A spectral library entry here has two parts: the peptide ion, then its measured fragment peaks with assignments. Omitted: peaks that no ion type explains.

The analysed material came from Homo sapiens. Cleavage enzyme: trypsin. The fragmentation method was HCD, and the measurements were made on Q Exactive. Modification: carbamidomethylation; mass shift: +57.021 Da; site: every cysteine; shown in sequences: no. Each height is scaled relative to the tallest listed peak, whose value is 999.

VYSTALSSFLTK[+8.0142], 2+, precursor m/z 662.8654
120.08	41	imm F
136.08	999	imm Y
137.12	34	y1-H2O
155.13	50	y1
173.09	20	int(TA)
223.11	21	int(YS-CO)
235.11	20	int(SF)
235.14	759	a2
242.11	82	int(STA-H2O)
251.10	42	int(YS)
256.17	118	y2
260.12	39	int(STA)
263.14	205	b2
304.13	41	int(SSF-H2O)
322.14	31	int(SSF)
332.16	41	b3-H2O
348.19	20	int(SFL)
350.17	39	b3
369.26	81	y3
373.21	32	int(STAL)
435.22	26	int(LSSF)
516.33	73	y4
603.36	81	y5
690.39	177	y6
803.47	165	y7
874.51	116	y8
975.56	90	y9
1044.58	27	y10-H2O
1062.59	284	y10
1225.65	33	y11
Confidence: confident